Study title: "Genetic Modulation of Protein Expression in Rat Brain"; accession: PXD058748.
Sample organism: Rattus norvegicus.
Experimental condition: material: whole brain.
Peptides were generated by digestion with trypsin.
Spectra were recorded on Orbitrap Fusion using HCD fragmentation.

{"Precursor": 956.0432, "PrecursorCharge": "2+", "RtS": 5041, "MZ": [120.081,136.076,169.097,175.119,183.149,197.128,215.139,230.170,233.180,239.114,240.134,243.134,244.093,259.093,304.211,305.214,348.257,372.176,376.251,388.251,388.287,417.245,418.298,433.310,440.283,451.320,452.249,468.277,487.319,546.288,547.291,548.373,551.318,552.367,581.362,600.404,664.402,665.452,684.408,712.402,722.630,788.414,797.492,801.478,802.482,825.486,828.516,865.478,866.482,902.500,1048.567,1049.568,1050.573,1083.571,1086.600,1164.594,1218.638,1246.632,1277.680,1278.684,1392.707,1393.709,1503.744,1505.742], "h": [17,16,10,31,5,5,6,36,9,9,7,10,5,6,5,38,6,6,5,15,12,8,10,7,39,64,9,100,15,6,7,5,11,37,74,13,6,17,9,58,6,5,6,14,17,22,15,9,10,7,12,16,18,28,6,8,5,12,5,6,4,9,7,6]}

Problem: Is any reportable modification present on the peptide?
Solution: Yes, this peptide has a TMTpro tag on the N-terminus and a TMTpro tag on K10.

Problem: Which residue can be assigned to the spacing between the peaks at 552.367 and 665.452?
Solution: The distance between the peaks is 113.085, which fits the residue mass of leucine or isoleucine (L/I), 113.084.

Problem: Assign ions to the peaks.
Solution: y1 +K(+304.21) (451.320) | y2 +T (552.367) | y3 +L (665.452) | y4 +Y (828.516) | y6 +EE (1086.600) | b1 +(+304.21)-Y (468.277) | b2 +L (581.362) | b3 +M (712.402) | b4 +I (825.486) | b6 +EE (1083.571) | b7 +Y (1246.632) | y1-H2O (433.310) | a1 (440.283) | a3 (684.408) | a4 (797.492) | a7 (1218.638) | LT-H2O internal (197.128) | LT internal (215.139) | IE internal (243.134) | EE internal (259.093) | IEE internal (372.176) | Y immonium (136.076) | whole tag (305.214)

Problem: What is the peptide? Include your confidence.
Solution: (+304.21)-YLMIEEYLTK(+304.21) (0.99)
Likely interfering peptide: (+304.21)-M(+15.99)VISNPAATHQDIDFLIEEIER [z=3] - y1 (175.119) | y3 (417.245) | y4 (546.288) | b2 (551.318) | b3 (664.402) | y6 (788.414) | b5 (865.478) | y8 (1048.567)